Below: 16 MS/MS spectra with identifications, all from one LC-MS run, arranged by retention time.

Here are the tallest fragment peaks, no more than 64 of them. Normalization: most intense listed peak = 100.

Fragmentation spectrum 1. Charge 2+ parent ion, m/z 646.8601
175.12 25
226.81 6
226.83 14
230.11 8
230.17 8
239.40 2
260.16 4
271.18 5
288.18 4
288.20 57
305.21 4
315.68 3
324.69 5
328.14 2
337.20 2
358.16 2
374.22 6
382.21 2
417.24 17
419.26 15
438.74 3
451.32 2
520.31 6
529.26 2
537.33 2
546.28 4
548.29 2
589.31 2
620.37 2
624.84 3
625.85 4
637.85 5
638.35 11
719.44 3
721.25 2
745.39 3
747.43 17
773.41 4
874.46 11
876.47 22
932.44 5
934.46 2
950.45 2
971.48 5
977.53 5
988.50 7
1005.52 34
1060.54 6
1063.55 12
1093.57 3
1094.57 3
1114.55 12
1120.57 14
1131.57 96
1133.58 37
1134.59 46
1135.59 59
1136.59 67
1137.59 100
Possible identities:
- (tmtpro)-NTQVEEIR (confidence 0.99)
Calculated monoisotopic mass: 1291.7057 Da; Observed mass: 1291.706 Da
Fragment assignments: y1 = 175.12, y2 = 288.20, y3 = 417.24, y4 = 546.28, y6 = 773.41, y7 = 874.46, b1 = 419.26, b2 = 520.31, b4 = 747.43, b5 = 876.47, b6 = 1005.52, y2-NH3 = 271.18, y4-NH3 = 529.26, a3 = 620.37, a4 = 719.44, a6 = 977.53, precursor-H2O++ = 637.85, precursor-NH3++ = 638.35, internal-VEE = 358.16, intact tag = 305.21

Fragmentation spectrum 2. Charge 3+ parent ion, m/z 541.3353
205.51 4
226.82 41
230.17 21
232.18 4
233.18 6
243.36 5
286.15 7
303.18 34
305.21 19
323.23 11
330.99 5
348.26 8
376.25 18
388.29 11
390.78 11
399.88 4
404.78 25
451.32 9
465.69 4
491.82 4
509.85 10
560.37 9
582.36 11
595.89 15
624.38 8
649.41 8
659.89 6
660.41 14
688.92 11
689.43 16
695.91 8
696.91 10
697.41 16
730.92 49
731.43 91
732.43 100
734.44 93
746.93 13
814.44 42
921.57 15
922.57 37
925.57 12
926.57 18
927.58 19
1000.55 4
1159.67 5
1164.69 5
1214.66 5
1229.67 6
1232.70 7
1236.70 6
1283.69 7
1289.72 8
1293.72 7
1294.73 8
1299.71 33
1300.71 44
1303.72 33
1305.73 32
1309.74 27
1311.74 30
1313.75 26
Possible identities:
- (tmtpro)-AK(tmtpro)PLTAEGAR (confidence 0.99)
Calculated monoisotopic mass: 1620.9808 Da; Observed mass: 1620.984 Da
Fragment assignments: y3 = 303.18, y8 = 814.44, b1 = 376.25, b2++ = 404.78, b4++ = 509.85, b5++ = 560.37, b6++ = 595.89, b7++ = 660.41, b8++ = 688.92, y3-NH3 = 286.15, a1 = 348.26, intact tag = 305.21, b8++ iso1 = 689.43

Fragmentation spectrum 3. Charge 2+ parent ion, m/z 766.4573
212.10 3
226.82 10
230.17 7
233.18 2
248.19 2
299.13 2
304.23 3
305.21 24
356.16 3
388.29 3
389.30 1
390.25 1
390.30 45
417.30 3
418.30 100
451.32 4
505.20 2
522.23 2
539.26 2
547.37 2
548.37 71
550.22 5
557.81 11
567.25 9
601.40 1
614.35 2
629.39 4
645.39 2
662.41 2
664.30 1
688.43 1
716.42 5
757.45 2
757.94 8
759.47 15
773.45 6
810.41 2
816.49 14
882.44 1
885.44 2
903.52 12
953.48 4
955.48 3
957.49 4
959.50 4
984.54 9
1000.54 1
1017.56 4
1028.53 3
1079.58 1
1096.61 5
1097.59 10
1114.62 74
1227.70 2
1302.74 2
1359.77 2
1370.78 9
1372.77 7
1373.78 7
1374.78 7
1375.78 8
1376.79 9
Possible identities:
- (tmtpro)-IPNSGPNPK(tmtpro) (confidence 0.99)
Calculated monoisotopic mass: 1530.9015 Da; Observed mass: 1530.900 Da
Fragment assignments: y1 = 451.32, y2 = 548.37, y3 = 662.41, y4 = 759.47, y5 = 816.49, y6 = 903.52, y7 = 1017.56, y8 = 1114.62, y8++ = 557.81, b1 = 418.30, b3 = 629.39, b4 = 716.42, b5 = 773.45, b7 = 984.54, y3-NH3 = 645.39, y7-NH3 = 1000.54, y8-H2O = 1096.61, y8-NH3 = 1097.59, a1 = 390.30, a3 = 601.40, a4 = 688.43, precursor-H2O++ = 757.45, precursor-NH3++ = 757.94, internal-PN = 212.10, internal-PNS = 299.13, internal-PNSG = 356.16, internal-PNSGPN = 567.25, intact tag = 305.21

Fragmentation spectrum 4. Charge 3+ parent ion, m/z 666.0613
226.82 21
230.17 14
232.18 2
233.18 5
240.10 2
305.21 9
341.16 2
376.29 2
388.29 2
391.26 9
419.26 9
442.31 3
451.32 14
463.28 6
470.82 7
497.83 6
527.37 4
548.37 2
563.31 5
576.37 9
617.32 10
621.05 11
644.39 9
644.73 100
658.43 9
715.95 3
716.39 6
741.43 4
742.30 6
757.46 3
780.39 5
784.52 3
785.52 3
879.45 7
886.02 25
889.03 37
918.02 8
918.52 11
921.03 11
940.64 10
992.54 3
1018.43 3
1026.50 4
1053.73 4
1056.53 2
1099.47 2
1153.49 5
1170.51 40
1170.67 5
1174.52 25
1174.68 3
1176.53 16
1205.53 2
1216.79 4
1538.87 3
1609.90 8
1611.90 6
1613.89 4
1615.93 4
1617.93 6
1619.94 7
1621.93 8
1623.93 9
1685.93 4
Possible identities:
- (tmtpro)-NM(ox)DVYLGK(tmtpro)K(tmtpro) (confidence 0.90)
Calculated monoisotopic mass: 1995.1645 Da; Observed mass: 1995.162 Da
Fragment assignments: y1 = 451.32, y2++ = 442.31, y3 = 940.64, y3++ = 470.82, y4 = 1053.73, y4++ = 527.37, y5 = 1216.79, y6++ = 658.43, y7++ = 715.95, b1 = 419.26, b4 = 780.39, b6 = 1056.53, b3-CH4SO = 617.32, b4-CH4SO = 716.39, b5-CH4SO = 879.45, b6-CH4SO = 992.54, a1 = 391.26, precursor-CH4SO+++ = 644.73, intact tag = 305.21

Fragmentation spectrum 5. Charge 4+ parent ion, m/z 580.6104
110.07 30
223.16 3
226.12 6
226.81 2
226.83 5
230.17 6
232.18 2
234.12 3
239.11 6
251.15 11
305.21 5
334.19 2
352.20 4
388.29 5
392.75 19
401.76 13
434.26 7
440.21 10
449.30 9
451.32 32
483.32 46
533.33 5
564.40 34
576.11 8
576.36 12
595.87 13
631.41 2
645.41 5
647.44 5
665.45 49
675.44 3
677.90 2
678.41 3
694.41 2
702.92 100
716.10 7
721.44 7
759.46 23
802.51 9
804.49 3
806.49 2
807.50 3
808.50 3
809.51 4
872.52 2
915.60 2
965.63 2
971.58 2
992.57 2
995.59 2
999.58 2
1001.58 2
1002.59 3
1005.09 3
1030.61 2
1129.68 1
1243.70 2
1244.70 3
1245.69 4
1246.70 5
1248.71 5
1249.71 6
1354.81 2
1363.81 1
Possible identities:
- (tmtpro)-EVK(tmtpro)PQVDIHTLK(tmtpro) (confidence 0.99)
Calculated monoisotopic mass: 2318.4144 Da; Observed mass: 2318.412 Da
Fragment assignments: y1 = 451.32, y2 = 564.40, y3 = 665.45, y4 = 802.51, y4++ = 401.76, y5 = 915.60, y6 = 1030.61, y7 = 1129.68, y9 = 1354.81, y9++ = 677.90, b1 = 434.26, b2 = 533.33, b3 = 965.63, b3++ = 483.32, b5++ = 595.87, b6++ = 645.41, b7++ = 702.92, b8++ = 759.46, y3-H2O = 647.44, y4-H2O++ = 392.75, y5-H2O++ = 449.30, b7-NH3++ = 694.41, precursor-H2O++++ = 576.11, precursor-NH3++++ = 576.36, internal-IH-CO = 223.16, internal-PQ = 226.12, internal-HT = 239.11, internal-IH = 251.15, internal-IHT-H2O = 334.19, internal-IHT = 352.20, internal-PQVD = 440.21, imm. H = 110.07, intact tag = 305.21, y9++ iso1 = 678.41

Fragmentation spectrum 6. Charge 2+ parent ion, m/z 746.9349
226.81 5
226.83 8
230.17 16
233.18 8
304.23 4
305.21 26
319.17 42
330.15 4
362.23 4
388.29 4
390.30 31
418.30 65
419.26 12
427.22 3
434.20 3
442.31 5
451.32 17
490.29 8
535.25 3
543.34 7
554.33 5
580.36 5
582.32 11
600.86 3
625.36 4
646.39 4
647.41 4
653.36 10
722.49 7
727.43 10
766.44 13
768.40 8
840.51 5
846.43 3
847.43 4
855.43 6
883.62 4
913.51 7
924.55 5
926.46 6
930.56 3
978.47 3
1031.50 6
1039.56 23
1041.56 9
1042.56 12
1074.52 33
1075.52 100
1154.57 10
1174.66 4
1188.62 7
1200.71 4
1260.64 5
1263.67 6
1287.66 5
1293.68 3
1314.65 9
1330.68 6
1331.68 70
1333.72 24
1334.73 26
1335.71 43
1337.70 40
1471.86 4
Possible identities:
- (tmtpro)-GQYLFEK(tmtpro) (confidence 0.90)
Calculated monoisotopic mass: 1491.8583 Da; Observed mass: 1491.855 Da
Fragment assignments: y1 = 451.32, y2 = 580.36, y3 = 727.43, y4 = 840.51, b1 = 362.23, b2 = 490.29, b3 = 653.36, b4 = 766.44, b5 = 913.51, b6 = 1042.56, a3 = 625.36, intact tag = 305.21
Apparently also in the isolation window: (tmtpro)-NYWSALDSDK(tmtpro)K(tmtpro) (3+, m/z 747.09): b2 = 582.32, b3 = 768.40, b4 = 855.43, y2 = 883.62, b5 = 926.46, b7 = 1154.57, y5 = 1200.71, y8 = 1471.86

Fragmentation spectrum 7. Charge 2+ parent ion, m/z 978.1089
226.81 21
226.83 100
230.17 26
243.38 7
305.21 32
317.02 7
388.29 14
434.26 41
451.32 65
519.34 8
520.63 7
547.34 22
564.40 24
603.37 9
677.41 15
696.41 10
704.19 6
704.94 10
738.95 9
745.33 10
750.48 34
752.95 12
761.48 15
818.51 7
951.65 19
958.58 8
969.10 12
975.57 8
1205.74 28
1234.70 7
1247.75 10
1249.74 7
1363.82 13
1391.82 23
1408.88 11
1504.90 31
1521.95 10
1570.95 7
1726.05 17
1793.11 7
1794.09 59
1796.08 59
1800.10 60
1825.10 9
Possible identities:
- (tmtpro)-EIK(tmtpro)PEWLK(tmtpro) (confidence 0.90)
Calculated monoisotopic mass: 1954.2073 Da; Observed mass: 1954.203 Da
Fragment assignments: y1 = 451.32, y2 = 564.40, y3 = 750.48, y6 = 1408.88, y6++ = 704.94, y7 = 1521.95, y7++ = 761.48, b1 = 434.26, b2 = 547.34, b5 = 1205.74, b5++ = 603.37, b6 = 1391.82, b6++ = 696.41, b7 = 1504.90, b7++ = 752.95, y5-H2O = 958.58, a2 = 519.34, a3 = 951.65, a6 = 1363.82, precursor-H2O++ = 969.10, intact tag = 305.21

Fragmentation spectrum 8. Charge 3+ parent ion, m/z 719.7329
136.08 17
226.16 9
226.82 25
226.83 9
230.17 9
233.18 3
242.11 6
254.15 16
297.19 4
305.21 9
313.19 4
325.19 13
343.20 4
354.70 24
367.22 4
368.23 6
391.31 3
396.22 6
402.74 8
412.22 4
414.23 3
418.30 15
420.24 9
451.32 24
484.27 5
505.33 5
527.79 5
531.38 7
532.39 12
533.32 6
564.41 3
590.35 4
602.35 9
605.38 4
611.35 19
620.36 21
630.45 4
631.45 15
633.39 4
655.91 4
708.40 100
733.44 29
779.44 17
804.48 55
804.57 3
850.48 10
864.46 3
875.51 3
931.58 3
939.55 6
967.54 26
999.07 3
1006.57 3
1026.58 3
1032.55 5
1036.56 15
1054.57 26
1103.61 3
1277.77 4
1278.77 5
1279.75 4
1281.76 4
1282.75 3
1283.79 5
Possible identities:
- (tmtpro)-DLSLAYSPGVAAPC(cam)K(tmtpro) (confidence 0.99)
Calculated monoisotopic mass: 2156.1797 Da; Observed mass: 2156.177 Da
Fragment assignments: y1 = 451.32, y2 = 611.35, y3 = 708.40, y3++ = 354.70, y4 = 779.44, y5 = 850.48, y7 = 1006.57, b1 = 420.24, b2 = 533.32, b3 = 620.36, b4 = 733.44, b5 = 804.48, b6 = 967.54, b7 = 1054.57, b3-H2O = 602.35, b7-H2O = 1036.56, a2 = 505.33, a6 = 939.55, a7 = 1026.58, internal-SPG = 242.11, internal-PGV = 254.15, internal-PGVA = 325.19, internal-PGVAA = 396.22, imm. Y = 136.08, intact tag = 305.21

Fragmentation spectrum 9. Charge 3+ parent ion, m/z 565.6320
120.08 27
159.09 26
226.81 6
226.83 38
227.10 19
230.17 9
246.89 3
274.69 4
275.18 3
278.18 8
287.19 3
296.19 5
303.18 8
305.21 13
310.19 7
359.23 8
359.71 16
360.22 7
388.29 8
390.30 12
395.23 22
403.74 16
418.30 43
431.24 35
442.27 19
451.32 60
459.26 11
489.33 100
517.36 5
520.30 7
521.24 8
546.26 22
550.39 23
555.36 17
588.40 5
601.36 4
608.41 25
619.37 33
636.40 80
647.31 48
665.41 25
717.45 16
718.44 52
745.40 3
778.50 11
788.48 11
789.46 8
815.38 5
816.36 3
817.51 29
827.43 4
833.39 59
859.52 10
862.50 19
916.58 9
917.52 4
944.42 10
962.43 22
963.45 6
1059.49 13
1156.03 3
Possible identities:
- (tmtpro)-LAFPEWTDQQR (confidence 0.99)
Calculated monoisotopic mass: 1693.8749 Da; Observed mass: 1693.874 Da
Fragment assignments: y2 = 303.18, y3 = 431.24, y4 = 546.26, y5 = 647.31, y6 = 833.39, y7 = 962.43, y8 = 1059.49, b1 = 418.30, b2 = 489.33, b3 = 636.40, b5 = 862.50, y6-H2O = 815.38, y6-NH3 = 816.36, y7-H2O = 944.42, y8-H2O++ = 521.24, a1 = 390.30, a3 = 608.41, internal-PE = 227.10, imm. F = 120.08, imm. W = 159.09, intact tag = 305.21
Apparently also in the isolation window: (tmtpro)-QSVVVVLDVK(tmtpro) (3+, m/z 565.36): y1 = 451.32, b2 = 520.30, y2 = 550.39, b3 = 619.37, y3 = 665.41, b4 = 718.44, y4 = 778.50, b5 = 817.51, b6 = 916.58

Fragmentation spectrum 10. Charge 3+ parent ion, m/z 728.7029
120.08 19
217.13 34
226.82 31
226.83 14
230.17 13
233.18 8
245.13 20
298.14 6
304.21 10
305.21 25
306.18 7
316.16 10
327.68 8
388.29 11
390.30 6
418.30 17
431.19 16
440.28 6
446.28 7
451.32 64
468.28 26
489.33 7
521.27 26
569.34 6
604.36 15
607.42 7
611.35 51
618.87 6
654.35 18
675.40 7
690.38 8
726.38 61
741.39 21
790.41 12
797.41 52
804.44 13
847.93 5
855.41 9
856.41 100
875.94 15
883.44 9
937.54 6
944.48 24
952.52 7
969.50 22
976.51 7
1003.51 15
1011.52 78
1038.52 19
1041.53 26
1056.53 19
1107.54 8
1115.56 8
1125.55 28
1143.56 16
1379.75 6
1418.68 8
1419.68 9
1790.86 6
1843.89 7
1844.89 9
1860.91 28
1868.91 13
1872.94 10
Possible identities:
- (tmtpro)-YWSDLSSPFADC(cam)K(tmtpro) (confidence 0.99)
Calculated monoisotopic mass: 2183.0854 Da; Observed mass: 2183.087 Da
Fragment assignments: y1 = 451.32, y2 = 611.35, y2++ = 306.18, y3 = 726.38, y4 = 797.41, y5 = 944.48, y6 = 1041.53, y6++ = 521.27, b1 = 468.28, b2 = 654.35, b3 = 741.39, b4 = 856.41, b5 = 969.50, b6 = 1056.53, b7 = 1143.56, b6-H2O = 1038.52, b7-H2O = 1125.55, a1 = 440.28, a7 = 1115.56, internal-PF-CO = 217.13, internal-PF = 245.13, internal-PFA = 316.16, internal-PFAD = 431.19, imm. F = 120.08, intact tag = 305.21
Apparently also in the isolation window: (tmtpro)-LADAEFFFNTDRK(tmtpro) (3+, m/z 728.06): b2 = 489.33, b3 = 604.36, y2 = 607.42, b4 = 675.40, b5 = 804.44, y5 = 937.54

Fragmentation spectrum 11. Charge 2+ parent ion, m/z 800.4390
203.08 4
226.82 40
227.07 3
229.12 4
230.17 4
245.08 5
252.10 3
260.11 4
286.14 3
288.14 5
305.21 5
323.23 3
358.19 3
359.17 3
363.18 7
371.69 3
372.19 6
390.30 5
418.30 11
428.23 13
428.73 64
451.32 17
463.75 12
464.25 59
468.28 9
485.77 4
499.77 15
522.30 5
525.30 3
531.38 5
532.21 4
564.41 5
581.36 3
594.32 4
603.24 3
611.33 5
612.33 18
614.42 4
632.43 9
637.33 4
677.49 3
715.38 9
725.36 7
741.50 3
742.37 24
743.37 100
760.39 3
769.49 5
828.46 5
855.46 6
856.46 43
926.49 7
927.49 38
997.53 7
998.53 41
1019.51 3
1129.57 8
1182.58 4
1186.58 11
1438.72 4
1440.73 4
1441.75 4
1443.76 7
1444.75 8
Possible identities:
- (tmtpro)-IYPGVEDFLSR (confidence 0.90)
Calculated monoisotopic mass: 1598.8629 Da; Observed mass: 1598.863 Da
Fragment assignments: y4 = 522.30, y5 = 637.33, y9 = 1019.51, y10 = 1182.58, b1 = 418.30, b2 = 581.36, a1 = 390.30, intact tag = 305.21

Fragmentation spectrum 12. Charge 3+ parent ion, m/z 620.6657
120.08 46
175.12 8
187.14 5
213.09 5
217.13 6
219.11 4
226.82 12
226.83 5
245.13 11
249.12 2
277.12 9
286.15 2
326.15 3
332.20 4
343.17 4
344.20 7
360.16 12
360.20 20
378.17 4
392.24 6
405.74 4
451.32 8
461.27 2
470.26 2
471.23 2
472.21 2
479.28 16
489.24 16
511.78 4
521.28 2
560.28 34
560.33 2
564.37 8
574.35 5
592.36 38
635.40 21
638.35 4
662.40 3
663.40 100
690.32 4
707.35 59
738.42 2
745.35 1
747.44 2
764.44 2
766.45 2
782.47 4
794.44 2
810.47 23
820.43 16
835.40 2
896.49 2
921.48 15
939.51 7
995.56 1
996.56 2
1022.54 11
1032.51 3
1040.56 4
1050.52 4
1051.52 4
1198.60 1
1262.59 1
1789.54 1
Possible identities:
- (tmtpro)-SSLAFETLFAEGQR (confidence 0.99)
Calculated monoisotopic mass: 1858.9750 Da; Observed mass: 1858.975 Da
Fragment assignments: y1 = 175.12, y3 = 360.20, y4 = 489.24, y5 = 560.28, y6 = 707.35, y7 = 820.43, y8 = 921.48, y9 = 1050.52, b1 = 392.24, b2 = 479.28, b3 = 592.36, b4 = 663.40, b5 = 810.47, b6 = 939.51, b7 = 1040.56, y2-NH3 = 286.15, y3-NH3 = 343.17, y4-H2O = 471.23, y4-NH3 = 472.21, y6-NH3 = 690.32, y9-H2O = 1032.51, b2-H2O = 461.27, b3-H2O = 574.35, b7-H2O = 1022.54, a3 = 564.37, a4 = 635.40, a5 = 782.47, internal-AF = 219.11, internal-FE-CO = 249.12, internal-FE = 277.12, internal-FET-H2O = 360.16, internal-FET = 378.17, imm. F = 120.08, y9 iso1 = 1051.52

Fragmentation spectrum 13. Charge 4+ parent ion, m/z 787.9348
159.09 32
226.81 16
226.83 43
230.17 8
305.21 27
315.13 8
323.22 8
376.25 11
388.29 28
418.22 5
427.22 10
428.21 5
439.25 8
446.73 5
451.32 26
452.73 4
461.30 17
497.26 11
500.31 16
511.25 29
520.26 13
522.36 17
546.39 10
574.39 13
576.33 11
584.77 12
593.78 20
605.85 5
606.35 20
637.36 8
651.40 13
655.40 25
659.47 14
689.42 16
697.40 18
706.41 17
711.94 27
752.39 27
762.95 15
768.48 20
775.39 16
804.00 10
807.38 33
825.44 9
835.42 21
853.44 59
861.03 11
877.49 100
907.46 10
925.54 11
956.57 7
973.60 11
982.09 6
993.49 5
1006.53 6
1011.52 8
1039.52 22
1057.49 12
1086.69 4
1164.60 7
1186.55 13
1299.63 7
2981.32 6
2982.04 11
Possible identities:
- (tmtpro)-AFNDTWM(ox)IENALLK(tmtpro)PEEAK(tmtpro) (confidence 0.99)
Calculated monoisotopic mass: 3147.7096 Da; Observed mass: 3147.710 Da
Fragment assignments: y1 = 451.32, y2 = 522.36, y3 = 651.40, y5 = 877.49, y5++ = 439.25, y6++ = 655.40, y7++ = 711.94, y8++ = 768.48, y9++ = 804.00, y10++ = 861.03, y11++ = 925.54, y12++ = 982.09, b1 = 376.25, b3 = 637.36, b4 = 752.39, b5 = 853.44, b6 = 1039.52, b7 = 1186.55, b8 = 1299.63, b5-H2O = 835.42, a5 = 825.44, a6 = 1011.52, internal-ENA = 315.13, internal-IENA = 428.21, internal-LK(tmtpro) = 546.39, internal-LLK(tmtpro) = 659.47, imm. W = 159.09, intact tag = 305.21

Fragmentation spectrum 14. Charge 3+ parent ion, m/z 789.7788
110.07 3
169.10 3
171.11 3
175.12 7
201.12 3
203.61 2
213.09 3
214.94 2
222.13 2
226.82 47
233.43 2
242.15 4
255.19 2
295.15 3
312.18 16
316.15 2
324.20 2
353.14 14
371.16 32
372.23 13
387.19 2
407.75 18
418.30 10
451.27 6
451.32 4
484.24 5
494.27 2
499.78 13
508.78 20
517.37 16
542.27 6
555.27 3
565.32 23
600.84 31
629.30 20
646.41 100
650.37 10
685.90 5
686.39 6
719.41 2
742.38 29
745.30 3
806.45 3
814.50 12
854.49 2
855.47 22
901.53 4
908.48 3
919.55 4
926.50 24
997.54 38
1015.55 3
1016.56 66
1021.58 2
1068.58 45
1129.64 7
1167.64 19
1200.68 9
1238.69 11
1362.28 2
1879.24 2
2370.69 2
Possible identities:
- (tmtpro)-LVEPASDLAVAAAILSTEHR (confidence 0.99)
Calculated monoisotopic mass: 2366.3130 Da; Observed mass: 2366.315 Da
Fragment assignments: y1 = 175.12, y2 = 312.18, y4 = 542.27, y5 = 629.30, y6 = 742.38, y7 = 855.47, y8 = 926.50, y9 = 997.54, y10 = 1068.58, y11 = 1167.64, y12 = 1238.69, b1 = 418.30, b2 = 517.37, b3 = 646.41, b5 = 814.50, b6 = 901.53, b7 = 1016.56, b8 = 1129.64, b9 = 1200.68, y2-NH3 = 295.15, internal-PA = 169.10, internal-AV = 171.11, internal-LS = 201.12, internal-AVA = 242.15, internal-SDL = 316.15, internal-PASD = 371.16, internal-ASDL = 387.19, internal-PASDL = 484.24, internal-PASDLA = 555.27, imm. H = 110.07

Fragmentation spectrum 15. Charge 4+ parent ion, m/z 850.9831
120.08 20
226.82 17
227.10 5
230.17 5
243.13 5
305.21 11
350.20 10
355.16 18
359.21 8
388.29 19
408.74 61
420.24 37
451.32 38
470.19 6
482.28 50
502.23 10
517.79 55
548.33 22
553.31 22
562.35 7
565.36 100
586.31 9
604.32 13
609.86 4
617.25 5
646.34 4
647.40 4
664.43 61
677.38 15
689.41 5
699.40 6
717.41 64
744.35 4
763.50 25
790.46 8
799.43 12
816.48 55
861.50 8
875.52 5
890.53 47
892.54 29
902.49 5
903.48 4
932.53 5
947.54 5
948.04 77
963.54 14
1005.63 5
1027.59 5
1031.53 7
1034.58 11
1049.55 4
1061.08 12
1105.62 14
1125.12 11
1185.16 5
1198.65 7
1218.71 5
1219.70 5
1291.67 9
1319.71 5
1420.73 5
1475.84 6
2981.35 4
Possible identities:
- (tmtpro)-DPSIVFAAIEK(tmtpro)DPEQFIEVVNK(tmtpro) (confidence 0.99)
Calculated monoisotopic mass: 3399.9111 Da; Observed mass: 3399.903 Da
Fragment assignments: y1 = 451.32, y2 = 565.36, y3 = 664.43, y4 = 763.50, y5 = 892.54, y6 = 1005.63, y12++ = 1027.59, y16++ = 1219.70, b1 = 420.24, b3 = 604.32, b4 = 717.41, b5 = 816.48, b6 = 963.54, b7 = 1034.58, b8 = 1105.62, b9 = 1218.71, b11++ = 890.53, b12++ = 948.04, b14++ = 1061.08, b15++ = 1125.12, b16++ = 1198.65, b18++ = 1319.71, y2-NH3 = 548.33, y3-NH3 = 647.40, y5-NH3 = 875.52, b3-H2O = 586.31, b4-H2O = 699.40, a4 = 689.41, internal-PE = 227.10, internal-IE = 243.13, internal-PEQ = 355.16, internal-DPEQ = 470.19, internal-PEQF = 502.23, internal-EK(tmtpro) = 562.35, internal-EK(tmtpro)D = 677.38, internal-PEQFIE = 744.35, internal-IEK(tmtpro)D = 790.46, imm. F = 120.08, intact tag = 305.21

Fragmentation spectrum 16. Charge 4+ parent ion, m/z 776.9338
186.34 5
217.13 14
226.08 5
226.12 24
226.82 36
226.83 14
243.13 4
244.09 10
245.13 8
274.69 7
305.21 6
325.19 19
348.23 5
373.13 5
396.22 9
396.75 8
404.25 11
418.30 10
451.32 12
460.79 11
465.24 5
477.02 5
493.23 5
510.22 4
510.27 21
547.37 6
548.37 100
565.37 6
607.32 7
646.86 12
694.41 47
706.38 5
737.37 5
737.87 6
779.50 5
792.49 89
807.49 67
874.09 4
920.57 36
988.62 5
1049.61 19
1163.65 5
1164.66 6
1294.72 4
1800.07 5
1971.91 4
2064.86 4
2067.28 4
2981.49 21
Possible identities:
- (tmtpro)-IFEIIENESEVPQVANPVPFPK(tmtpro) (confidence 0.99)
Calculated monoisotopic mass: 3103.7091 Da; Observed mass: 3103.706 Da
Fragment assignments: y1 = 451.32, y2 = 548.37, y2++ = 274.69, y3++ = 348.23, y4 = 792.49, y4++ = 396.75, y6 = 988.62, b1 = 418.30, b2 = 565.37, b3 = 694.41, b4 = 807.49, b5 = 920.57, b6 = 1049.61, a4 = 779.50, internal-PF-CO = 217.13, internal-EN-H2O = 226.08, internal-PQ = 226.12, internal-EI = 243.13, internal-EN = 244.09, internal-PF = 245.13, internal-VPQ = 325.19, internal-ENE = 373.13, internal-PQVA = 396.22, internal-PQVAN = 510.27, internal-PQVANP = 607.32, intact tag = 305.21

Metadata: The biological material was derived from Bdellovibrio bacteriovorus HD100. The sample: strain: HD100 and K-12 MG1655; material: cell pellet; genotype: wild type; medium: Ca/HEPES buffer. For digestion, trypsin was used. Data acquired on Orbitrap Fusion Lumos.